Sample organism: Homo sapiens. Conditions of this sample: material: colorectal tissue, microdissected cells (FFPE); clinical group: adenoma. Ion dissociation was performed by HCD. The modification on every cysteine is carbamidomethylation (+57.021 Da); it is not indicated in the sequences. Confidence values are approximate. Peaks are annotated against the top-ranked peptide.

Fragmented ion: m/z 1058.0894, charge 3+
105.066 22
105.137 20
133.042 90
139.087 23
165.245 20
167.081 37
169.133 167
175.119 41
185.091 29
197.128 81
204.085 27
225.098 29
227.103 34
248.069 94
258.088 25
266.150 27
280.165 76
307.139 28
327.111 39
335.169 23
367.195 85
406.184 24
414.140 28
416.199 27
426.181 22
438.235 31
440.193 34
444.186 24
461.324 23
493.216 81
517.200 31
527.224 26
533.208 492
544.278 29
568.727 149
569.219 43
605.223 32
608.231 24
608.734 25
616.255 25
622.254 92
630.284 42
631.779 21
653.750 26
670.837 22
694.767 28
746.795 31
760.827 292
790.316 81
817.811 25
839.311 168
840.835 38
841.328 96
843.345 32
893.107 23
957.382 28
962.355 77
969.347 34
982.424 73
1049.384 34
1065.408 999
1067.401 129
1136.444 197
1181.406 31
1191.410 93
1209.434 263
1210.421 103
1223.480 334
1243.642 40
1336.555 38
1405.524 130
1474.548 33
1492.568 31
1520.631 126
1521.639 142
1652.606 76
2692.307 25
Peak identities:
| m/z | ion |
|---|---|
| 175.12 | y1+ +R |
| 406.18 | y3+ +AC |
| 493.22 | y4+ +S |
| 622.25 | y5+ +E |
| 839.31 | y7+ +GC |
| 1065.41 | y9+ +PE |
| 533.21 | y9++ |
| 1136.44 | y10+ +A |
| 568.73 | y10++ |
| 1223.48 | y11+ +S |
| 1336.56 | y12+ +L |
| 1520.63 | y14+ +PS |
| 760.83 | y14++ |
| 840.84 | y15++ +C |
| 982.42 | y18++ +PVS |
| 225.10 | b2+ +SH |
| 517.20 | b4+ +YE |
| 630.28 | b5+ +L |
| 790.32 | b6+ +C |
| 962.36 | b8+ +GD |
| 1049.38 | b9+ +S |
| 1209.43 | b10+ +C |
| 605.22 | b10++ |
| 653.75 | b11++ +P |
| 1405.52 | b12+ +V |
| 1492.57 | b13+ +S |
| 746.80 | b13++ |
| 1652.61 | b14+ +C |
| 1191.41 | b10-H2O+ |
| 1474.55 | b13-H2O+ |
| 817.81 | b14-H2O++ |
| 167.08 | int(PS-H2O) |
| 169.13 | int(PV-CO) |
| 185.09 | int(PS) |
| 197.13 | int(PV) |
| 227.10 | int(PE) |
| 248.07 | int(SC) |
| 258.09 | int(CP) |
| 133.04 | C(cam) immonium |
| 1521.64 | y14+ M+1 |
ID: SHYELCGDSCPVSCPSLSAPEGCESACR 0.99
Mods: only the fixed ones | Formula: C125H194N38O49S5 | Precursor mass error: +0.1 ppm | Explained intensity: 78% | Cleavages seen: 20 of 27 | Source protein: IgGFc-binding protein (FCGBP, Q9Y6R7) | Location: 4743-4770 | Protein's organism: Homo sapiens | Residues the ladder does not order: S1-H2, Y3-E4, G7-D8, P15-S16, P20-E21, G22-C23, A26-C27